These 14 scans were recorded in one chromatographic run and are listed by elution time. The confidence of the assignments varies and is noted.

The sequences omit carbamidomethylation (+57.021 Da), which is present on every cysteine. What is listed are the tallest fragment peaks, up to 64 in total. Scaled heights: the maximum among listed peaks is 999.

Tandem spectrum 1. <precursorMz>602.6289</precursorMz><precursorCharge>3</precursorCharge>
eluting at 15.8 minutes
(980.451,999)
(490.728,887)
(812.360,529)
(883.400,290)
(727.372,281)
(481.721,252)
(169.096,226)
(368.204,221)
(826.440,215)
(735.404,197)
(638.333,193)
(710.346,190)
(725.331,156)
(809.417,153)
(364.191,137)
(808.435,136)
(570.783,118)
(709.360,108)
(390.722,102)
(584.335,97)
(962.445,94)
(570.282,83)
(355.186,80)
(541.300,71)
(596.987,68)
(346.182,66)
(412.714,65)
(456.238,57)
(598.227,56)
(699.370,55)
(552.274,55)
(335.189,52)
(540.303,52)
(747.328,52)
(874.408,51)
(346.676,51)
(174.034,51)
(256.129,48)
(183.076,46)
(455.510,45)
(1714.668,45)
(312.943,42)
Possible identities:
- QNKPTSAVPASSSSETSK, 90%
Calculated monoisotopic mass: 1804.8803 Da | Error: -8.5 ppm
Assigned peaks:
internal PA 169.096
internal PAS 256.129
y3 335.189
b7-H2O^2+ 355.186
b7^2+ 364.191
y10-H2O^2+ 481.721
y10^2+ 490.728
b5-NH3 552.274
b7-H2O 709.360
b7-NH3 710.346
y7 725.331
b7 727.372
b8-H2O 808.435
b8-NH3 809.417
y8 812.360
b8 826.440
y9 883.400
y10-H2O 962.445
y10 980.451

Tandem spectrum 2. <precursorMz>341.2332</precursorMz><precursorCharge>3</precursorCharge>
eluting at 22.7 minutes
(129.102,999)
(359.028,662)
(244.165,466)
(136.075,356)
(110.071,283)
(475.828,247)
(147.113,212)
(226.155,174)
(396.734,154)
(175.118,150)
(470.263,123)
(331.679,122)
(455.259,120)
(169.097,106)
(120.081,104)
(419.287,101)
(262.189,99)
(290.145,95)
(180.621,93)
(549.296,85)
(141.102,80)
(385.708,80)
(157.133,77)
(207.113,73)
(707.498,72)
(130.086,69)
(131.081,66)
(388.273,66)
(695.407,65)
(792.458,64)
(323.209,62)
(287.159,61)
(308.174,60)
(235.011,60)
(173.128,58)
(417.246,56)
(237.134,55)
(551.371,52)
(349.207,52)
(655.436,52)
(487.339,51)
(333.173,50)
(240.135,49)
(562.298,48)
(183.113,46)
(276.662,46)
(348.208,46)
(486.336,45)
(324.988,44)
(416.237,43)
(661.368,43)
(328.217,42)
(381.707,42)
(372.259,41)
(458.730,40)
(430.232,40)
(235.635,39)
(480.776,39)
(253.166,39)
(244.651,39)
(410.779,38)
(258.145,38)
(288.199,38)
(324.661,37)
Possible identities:
- KPAPLVLRK, 75%
Assigned peaks:
y1-H2O 129.102
y1-NH3 130.086
y1 147.113
b2 226.155

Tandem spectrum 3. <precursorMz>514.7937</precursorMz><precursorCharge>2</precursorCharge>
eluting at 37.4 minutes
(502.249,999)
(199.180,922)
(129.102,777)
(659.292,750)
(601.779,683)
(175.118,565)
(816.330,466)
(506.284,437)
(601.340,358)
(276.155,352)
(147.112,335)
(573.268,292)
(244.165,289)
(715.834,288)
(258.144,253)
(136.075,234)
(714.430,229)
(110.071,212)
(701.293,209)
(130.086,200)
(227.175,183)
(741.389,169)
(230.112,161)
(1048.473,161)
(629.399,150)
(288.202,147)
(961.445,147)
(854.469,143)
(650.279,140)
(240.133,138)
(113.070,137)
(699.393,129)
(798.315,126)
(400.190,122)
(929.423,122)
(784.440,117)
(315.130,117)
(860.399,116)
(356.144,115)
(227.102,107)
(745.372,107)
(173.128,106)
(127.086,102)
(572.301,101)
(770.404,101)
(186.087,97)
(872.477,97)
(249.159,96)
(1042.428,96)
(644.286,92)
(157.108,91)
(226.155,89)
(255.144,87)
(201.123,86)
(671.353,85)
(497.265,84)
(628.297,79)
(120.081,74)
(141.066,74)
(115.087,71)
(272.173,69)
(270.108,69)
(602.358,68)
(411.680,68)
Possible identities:
- RQDVELIR, 90%
Calculated monoisotopic mass: 1027.5774 Da | Error: -4.5 ppm | Protein's organism: Cricetulus griseus
Assigned peaks:
y1-H2O 157.108
y1 175.118
y2 288.202
b3 400.190
p-NH3^2+ 506.284
b5 628.297
y5 629.399
b6 741.389
b7 854.469
y7 872.477
Likely interfering peptide: LLDGPSTDKDPEEK (3+, m/z 515.25): y1 147.112, b2 227.175, y2 276.155, y4 502.249, y6 745.372, y7 860.399, y8 961.445, y9 1048.473

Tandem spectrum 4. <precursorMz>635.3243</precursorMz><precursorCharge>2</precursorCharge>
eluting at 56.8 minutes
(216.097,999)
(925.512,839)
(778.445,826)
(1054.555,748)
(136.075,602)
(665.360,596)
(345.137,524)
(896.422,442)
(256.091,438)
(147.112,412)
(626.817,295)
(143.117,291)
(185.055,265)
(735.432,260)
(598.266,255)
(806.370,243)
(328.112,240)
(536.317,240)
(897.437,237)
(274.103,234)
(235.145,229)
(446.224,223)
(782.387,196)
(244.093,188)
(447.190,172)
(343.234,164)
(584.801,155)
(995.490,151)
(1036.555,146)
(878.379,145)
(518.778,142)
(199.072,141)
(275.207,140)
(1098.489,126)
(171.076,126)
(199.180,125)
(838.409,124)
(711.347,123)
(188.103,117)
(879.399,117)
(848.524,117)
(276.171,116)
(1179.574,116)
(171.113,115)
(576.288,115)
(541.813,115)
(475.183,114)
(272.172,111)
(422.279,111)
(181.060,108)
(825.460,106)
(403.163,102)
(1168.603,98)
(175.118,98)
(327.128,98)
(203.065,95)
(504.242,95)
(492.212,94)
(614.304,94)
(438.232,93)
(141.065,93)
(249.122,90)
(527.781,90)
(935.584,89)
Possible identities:
- TNEFLENFKK, 99%
Calculated monoisotopic mass: 1268.6401 Da | Error: -4.8 ppm | Protein's organism: Cricetulus griseus
Assigned peaks:
y1 147.112
a2 188.103
b2-NH3 199.072
b2 216.097
internal NE 244.093
y2 275.207
internal FK 276.171
b3-H2O 327.128
b3-NH3 328.112
b3 345.137
y3 422.279
b4-NH3 475.183
b4 492.212
internal NEFL 504.242
y8-H2O^2+ 518.778
y8^2+ 527.781
y4 536.317
y9-NH3^2+ 576.288
y9^2+ 584.801
p-NH3^2+ 626.817
y5 665.360
y6 778.445
y7 925.512
y8 1054.555
y9 1168.603

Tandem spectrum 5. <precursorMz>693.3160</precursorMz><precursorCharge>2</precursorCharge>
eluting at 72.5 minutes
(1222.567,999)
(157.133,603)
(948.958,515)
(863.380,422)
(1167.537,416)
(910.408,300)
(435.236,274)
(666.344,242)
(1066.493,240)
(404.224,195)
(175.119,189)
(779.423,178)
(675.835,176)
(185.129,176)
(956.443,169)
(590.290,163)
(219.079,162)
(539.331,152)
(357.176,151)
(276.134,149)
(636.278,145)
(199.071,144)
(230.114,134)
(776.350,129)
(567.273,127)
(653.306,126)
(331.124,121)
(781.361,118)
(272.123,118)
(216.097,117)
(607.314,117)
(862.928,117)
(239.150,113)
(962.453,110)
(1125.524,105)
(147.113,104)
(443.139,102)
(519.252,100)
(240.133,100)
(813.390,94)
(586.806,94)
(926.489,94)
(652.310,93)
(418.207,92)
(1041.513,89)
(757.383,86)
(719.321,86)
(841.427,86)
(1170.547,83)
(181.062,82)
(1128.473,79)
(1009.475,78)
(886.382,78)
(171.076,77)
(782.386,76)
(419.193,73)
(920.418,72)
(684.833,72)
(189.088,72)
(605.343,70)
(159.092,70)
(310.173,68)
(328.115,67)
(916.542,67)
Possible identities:
- TNDVDFSPTFSR, 90%
Calculated monoisotopic mass: 1384.6259 Da | Error: -6.1 ppm
Assigned peaks:
y1 175.119
b2-NH3 199.071
b2 216.097
b3 331.124
y9-H2O^2+ 519.252
y5-NH3 590.290
y5 607.314
y7 841.427
y8 956.443
y10 1170.547

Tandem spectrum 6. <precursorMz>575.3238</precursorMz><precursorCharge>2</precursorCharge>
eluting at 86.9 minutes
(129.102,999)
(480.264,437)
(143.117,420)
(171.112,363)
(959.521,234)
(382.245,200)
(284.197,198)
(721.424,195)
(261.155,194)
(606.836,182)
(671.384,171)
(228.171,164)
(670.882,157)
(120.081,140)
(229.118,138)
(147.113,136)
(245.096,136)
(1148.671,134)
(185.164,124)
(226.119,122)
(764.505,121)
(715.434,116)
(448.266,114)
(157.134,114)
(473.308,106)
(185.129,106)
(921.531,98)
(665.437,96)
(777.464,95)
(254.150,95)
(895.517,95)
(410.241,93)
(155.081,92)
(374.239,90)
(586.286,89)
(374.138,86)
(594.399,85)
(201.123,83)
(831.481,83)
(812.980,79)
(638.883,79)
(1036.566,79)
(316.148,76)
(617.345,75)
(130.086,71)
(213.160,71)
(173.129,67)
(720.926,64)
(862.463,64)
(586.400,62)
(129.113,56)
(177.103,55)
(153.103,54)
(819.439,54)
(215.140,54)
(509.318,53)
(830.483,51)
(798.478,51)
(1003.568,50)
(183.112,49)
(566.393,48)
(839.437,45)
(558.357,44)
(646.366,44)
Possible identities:
- LDSIYQVLAK, 90%
Calculated monoisotopic mass: 1148.6441 Da | Error: -9.6 ppm | Protein's organism: Cricetulus griseus
Assigned peaks:
y1-H2O 129.102
y1-NH3 130.086
y1 147.113
a2 201.123
b2 229.118
b3 316.148
y5 558.357
y6 721.424
b7 819.439
y8 921.531
y9 1036.566
Likely interfering peptide: VAIVKPGVPM[+15.9949]EIVLNK (3+, m/z 575.01): b2 171.112, y2 261.155, b3 284.197, y3 374.239, y4 473.308, b7 665.437, y6 715.434, b8 764.505, y8 959.521

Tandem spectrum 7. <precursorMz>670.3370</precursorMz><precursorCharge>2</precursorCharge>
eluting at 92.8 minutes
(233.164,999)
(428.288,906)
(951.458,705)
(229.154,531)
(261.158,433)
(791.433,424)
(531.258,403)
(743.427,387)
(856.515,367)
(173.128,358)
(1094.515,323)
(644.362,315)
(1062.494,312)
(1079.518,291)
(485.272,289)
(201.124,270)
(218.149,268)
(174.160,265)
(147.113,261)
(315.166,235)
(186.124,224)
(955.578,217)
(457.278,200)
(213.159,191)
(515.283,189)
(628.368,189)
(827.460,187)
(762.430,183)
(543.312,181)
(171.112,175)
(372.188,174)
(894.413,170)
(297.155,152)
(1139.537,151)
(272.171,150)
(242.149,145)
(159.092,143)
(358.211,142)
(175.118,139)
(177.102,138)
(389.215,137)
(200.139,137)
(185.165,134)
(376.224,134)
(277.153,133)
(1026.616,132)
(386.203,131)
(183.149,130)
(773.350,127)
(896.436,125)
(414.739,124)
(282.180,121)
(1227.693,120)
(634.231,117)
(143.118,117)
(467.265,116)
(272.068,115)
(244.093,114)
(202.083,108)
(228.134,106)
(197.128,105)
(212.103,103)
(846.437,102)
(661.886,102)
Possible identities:
- FLQCFTDPLAK, 99%
Calculated monoisotopic mass: 1338.6642 Da | Error: -3.6 ppm | Protein's organism: Cricetulus griseus
Assigned peaks:
y1 147.113
y2-H2O 200.139
y2-NH3 201.124
y2 218.149
a2 233.164
internal LQ 242.149
b2 261.158
internal PLA 282.180
b3-NH3 372.188
b3 389.215
y4 428.288
y9-H2O^2+ 531.258
y5 543.312
y6 644.362
y7 791.433
y8 951.458
y9-NH3 1062.494
y9 1079.518
Likely interfering peptide: LGGSAVISLEGKPL (2+, m/z 670.89): b2 171.112, b3 228.134, y2 229.154, b4 315.166, b5 386.203, b6 485.272, y7 743.427, y8 856.515, y9 955.578, y10 1026.616, y13 1227.693

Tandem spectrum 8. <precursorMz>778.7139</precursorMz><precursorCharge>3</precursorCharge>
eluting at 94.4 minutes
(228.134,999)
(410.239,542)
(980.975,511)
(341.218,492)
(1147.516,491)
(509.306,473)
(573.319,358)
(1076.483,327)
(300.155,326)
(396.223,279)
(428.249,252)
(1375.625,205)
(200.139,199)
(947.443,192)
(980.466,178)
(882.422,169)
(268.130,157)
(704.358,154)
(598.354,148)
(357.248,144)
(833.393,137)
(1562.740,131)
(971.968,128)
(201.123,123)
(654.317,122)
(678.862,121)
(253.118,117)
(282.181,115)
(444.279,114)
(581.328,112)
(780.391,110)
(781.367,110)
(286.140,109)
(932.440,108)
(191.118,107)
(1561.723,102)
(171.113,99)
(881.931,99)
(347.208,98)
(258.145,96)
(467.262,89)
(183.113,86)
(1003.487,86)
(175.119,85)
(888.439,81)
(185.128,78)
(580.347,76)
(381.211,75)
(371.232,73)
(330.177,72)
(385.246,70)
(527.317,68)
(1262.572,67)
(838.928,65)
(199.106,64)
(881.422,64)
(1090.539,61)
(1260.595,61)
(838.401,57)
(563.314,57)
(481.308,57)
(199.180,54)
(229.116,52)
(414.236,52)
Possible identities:
- GVAFPTSISVNNCVCHFSPLK, 90%
Calculated monoisotopic mass: 2333.1297 Da | Error: -4.2 ppm | Protein's organism: Cricetulus griseus
Assigned peaks:
a3 200.139
b3 228.134
internal PTS-H2O 268.130
internal PTS 286.140
y3 357.248
internal ISVN 414.236
y4 444.279
y13^2+ 781.367
y15^2+ 881.422
y15^2+ 13C 881.931
y7 888.439
y17-NH3^2+ 971.968
y17^2+ 980.466
y11 1375.625
y13 1561.723
y13 13C 1562.740

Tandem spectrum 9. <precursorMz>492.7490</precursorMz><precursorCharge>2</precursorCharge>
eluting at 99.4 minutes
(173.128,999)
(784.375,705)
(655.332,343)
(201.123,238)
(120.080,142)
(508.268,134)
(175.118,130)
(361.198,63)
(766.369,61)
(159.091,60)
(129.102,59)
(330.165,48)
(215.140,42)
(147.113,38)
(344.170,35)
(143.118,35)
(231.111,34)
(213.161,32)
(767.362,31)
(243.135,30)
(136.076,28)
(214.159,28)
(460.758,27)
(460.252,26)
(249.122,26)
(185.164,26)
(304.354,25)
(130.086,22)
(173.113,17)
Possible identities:
- SLEFFWR, 99%
Calculated monoisotopic mass: 983.4865 Da | Error: -3.1 ppm
Assigned peaks:
immonium F 120.080
immonium W 159.091
a2 173.128
y1 175.118
b2 201.123
internal LE-CO 215.140
internal LE 243.135
b3 330.165
y2-NH3 344.170
y2 361.198
y3 508.268
y4 655.332
y5-H2O 766.369
y5 784.375

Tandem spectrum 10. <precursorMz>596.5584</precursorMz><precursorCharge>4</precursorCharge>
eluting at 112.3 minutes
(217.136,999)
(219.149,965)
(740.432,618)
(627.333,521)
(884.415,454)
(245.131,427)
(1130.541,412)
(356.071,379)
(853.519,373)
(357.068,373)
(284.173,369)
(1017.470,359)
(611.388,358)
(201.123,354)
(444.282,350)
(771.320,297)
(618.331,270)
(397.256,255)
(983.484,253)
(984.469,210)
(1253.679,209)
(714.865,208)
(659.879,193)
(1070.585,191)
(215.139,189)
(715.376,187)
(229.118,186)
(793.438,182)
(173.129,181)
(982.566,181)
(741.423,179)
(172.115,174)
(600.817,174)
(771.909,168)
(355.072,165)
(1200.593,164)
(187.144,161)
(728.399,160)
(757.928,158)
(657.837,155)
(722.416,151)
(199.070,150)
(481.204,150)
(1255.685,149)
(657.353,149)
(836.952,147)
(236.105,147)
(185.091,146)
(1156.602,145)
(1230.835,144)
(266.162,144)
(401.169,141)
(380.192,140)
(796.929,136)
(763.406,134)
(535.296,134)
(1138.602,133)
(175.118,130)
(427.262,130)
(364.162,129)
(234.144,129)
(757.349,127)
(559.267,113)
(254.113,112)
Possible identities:
- FVELHFDELPSSELETILHK, 99%
Calculated monoisotopic mass: 2382.2107 Da | Error: -2.6 ppm
Assigned peaks:
a2 219.149
y2-H2O 266.162
y2 284.173
internal ELH 380.192
y3 397.256
internal PSSE 401.169
y7^2+ 427.262
y9^2+ 535.296
y5 611.388
y11-H2O^2+ 618.331
y11^2+ 627.333
y6-H2O 722.416
y6 740.432
y7 853.519
y8 982.566
b8 1017.470
b9 1130.541
y10-H2O 1138.602
y11 1253.679

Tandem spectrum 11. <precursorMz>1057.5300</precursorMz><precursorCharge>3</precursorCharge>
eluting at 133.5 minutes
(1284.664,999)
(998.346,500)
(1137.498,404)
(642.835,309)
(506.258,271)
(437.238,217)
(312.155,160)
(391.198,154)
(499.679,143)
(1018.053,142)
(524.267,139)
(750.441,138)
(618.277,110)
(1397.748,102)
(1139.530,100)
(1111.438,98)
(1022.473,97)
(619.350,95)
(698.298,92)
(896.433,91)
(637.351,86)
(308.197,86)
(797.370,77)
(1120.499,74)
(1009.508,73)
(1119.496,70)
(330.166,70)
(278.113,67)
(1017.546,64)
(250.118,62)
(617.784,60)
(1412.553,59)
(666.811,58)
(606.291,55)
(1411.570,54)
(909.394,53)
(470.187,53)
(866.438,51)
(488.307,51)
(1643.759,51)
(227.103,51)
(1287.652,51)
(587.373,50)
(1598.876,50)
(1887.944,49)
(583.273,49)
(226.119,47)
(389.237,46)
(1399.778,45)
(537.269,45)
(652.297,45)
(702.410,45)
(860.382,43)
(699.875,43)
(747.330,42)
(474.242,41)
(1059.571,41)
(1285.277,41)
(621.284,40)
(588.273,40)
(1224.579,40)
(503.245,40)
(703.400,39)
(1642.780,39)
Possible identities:
- NYLSQSSELDPPIESLIPEDQIDVVLEK, 90%
Calculated monoisotopic mass: 3169.5918 Da | Error: -7.5 ppm
Assigned peaks:
internal PE 227.103
a2 250.118
b2 278.113
internal PPI 308.197
internal SEL-H2O 312.155
internal SEL 330.166
y3 389.237
b3 391.198
internal PPIE 437.238
internal PEDQ 470.187
y4 488.307
internal PPIES 524.267
internal PEDQI 583.273
y5 587.373
b5-H2O 588.273
b5 606.291
internal PPIESL 637.351
y11^2+ 642.835
internal PEDQID 698.298
y6 702.410
b8 909.394
y18^2+ 1017.546
y18^2+ 13C 1018.053
b9 1022.473
b10-H2O 1119.496
b10-H2O 13C 1120.499
b10 1137.498
y11 1284.664
y12 1397.748
b15-H2O 1642.780
b15-NH3 1643.759

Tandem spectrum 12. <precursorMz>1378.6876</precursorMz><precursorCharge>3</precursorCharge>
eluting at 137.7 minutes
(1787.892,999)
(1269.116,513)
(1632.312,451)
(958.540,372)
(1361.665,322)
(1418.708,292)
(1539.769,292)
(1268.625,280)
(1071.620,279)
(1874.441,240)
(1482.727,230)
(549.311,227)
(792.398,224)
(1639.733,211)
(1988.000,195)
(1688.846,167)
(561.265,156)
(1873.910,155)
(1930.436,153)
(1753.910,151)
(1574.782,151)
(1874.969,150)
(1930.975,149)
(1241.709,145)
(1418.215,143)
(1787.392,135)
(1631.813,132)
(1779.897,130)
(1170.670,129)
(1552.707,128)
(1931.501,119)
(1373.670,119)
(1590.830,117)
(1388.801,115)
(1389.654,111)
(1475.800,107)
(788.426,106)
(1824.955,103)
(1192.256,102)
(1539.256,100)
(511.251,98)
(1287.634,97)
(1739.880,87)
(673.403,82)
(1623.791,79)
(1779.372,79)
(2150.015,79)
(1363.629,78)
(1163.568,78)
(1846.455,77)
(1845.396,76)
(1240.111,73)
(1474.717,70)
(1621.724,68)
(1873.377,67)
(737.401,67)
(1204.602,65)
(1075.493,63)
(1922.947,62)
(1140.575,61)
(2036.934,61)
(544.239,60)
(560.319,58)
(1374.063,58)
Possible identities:
- FQLGDPTLNALEIWGAEYQESNALLLRPSDQDFLNR, 90%
Calculated monoisotopic mass: 4133.0494 Da | Error: -2.0 ppm
Assigned peaks:
b5-NH3 544.239
y4 549.311
b5 561.265
y12^2+ 737.401
y6 792.398
y20^2+ 1204.602
y21^2+ 1240.111
y22^2+ 1268.625
y22^2+ 13C 1269.116
y23^2+ 1361.665
y24^2+ 1418.215
y24^2+ 13C 1418.708
y25^2+ 1482.727
y26^2+ 1539.256
y26^2+ 13C 1539.769
y27^2+ 1574.782
y28^2+ 1631.813
y28^2+ 13C 1632.312
y15-H2O 1753.910
y31^2+ 1787.392
y17 1988.000

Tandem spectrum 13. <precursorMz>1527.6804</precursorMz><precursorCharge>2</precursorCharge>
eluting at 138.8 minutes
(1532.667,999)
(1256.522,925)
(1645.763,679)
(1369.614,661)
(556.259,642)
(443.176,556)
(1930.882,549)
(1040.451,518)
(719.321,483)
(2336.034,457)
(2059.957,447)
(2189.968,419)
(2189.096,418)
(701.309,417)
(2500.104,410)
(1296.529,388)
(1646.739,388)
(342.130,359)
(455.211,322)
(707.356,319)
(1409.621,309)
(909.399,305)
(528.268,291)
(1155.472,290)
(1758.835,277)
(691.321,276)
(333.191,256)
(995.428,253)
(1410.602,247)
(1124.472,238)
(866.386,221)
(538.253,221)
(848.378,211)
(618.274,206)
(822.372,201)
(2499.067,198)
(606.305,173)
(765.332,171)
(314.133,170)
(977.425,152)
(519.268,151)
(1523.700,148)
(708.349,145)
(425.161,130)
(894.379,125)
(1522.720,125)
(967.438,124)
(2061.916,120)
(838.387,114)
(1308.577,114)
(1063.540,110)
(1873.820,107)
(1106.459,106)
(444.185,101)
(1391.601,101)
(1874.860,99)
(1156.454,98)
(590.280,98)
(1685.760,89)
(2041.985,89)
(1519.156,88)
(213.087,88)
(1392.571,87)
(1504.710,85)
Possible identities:
- TPDELYFEEGDIIYITDMSDTSWWK, 99%
Calculated monoisotopic mass: 3053.3528 Da | Error: -2.2 ppm | Protein's organism: Cricetulus griseus
Assigned peaks:
internal PD 213.087
b3 314.133
y2 333.191
internal PDE 342.130
b4-H2O 425.161
b4 443.176
internal PDEL 455.211
y3 519.268
a5 528.268
b5-H2O 538.253
b5 556.259
y4 606.305
internal PDELY 618.274
b6-H2O 701.309
y5 707.356
b6 719.321
y6 822.372
b7-H2O 848.378
b7 866.386
y7 909.399
a8 967.438
b8-H2O 977.425
b8 995.428
y8 1040.451
b9-H2O 1106.459
b9 1124.472
y9 1155.472
y10 1256.522
b11 1296.529
y11 1369.614
b12-H2O 1391.601
b12 1409.621
b13-H2O 1504.710
p-NH3^2+ 1519.156
b13 1522.720
y12 1532.667
y13 1645.763
b14 1685.760
y14 1758.835
y16 1930.882
y17 2059.957
y19 2336.034
y20 2499.067

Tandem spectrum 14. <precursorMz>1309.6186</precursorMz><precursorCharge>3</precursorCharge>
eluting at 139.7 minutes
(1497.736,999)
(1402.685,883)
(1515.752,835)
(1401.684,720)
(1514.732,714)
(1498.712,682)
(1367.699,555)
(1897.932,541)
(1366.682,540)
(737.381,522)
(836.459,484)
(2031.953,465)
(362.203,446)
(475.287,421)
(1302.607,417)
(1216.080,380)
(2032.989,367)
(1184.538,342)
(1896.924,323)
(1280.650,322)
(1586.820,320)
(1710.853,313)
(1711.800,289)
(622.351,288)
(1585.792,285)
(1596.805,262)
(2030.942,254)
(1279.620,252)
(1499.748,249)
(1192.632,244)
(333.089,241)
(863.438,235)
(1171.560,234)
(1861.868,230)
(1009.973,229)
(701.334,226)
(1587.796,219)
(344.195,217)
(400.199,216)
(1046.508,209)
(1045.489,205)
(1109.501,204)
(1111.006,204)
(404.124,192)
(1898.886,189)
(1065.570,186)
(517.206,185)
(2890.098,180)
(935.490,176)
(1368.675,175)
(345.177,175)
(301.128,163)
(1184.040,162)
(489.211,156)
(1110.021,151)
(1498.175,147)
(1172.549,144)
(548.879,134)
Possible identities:
- VLTLTDDHEFMVIACDGIWNVMSSQEVVDFIQSK, 90%
Calculated monoisotopic mass: 3925.8576 Da | Error: -6.0 ppm
Assigned peaks:
internal WN 301.128
internal CDG 333.089
y3-H2O 344.195
y3-NH3 345.177
y3 362.203
internal WNV 400.199
internal ACDG 404.124
y4 475.287
y5 622.351
b12^2+ 701.334
y6 737.381
y7 836.459
b10 1171.560
y10 1192.632
b11 1302.607
y12 1366.682
b12 1401.684
b12 13C 1402.685
y13 1497.736
b13 1514.732
b14 1585.792
y14 1596.805
y15 1710.853
y16 1896.924
y16 13C 1897.932
b18 2030.942
b18 13C 2031.953

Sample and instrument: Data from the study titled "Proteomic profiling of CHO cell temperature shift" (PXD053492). The biological material was derived from Cricetulus griseus. Sample conditions: strain: CHO-K1 (monoclonal antibody producing); material: cells; medium: SFM-II; treatment: temperature shift to 31 °C. Peptides were produced with trypsin as the protease. For these measurements the instrument was Orbitrap Eclipse and fragmentation was done by HCD.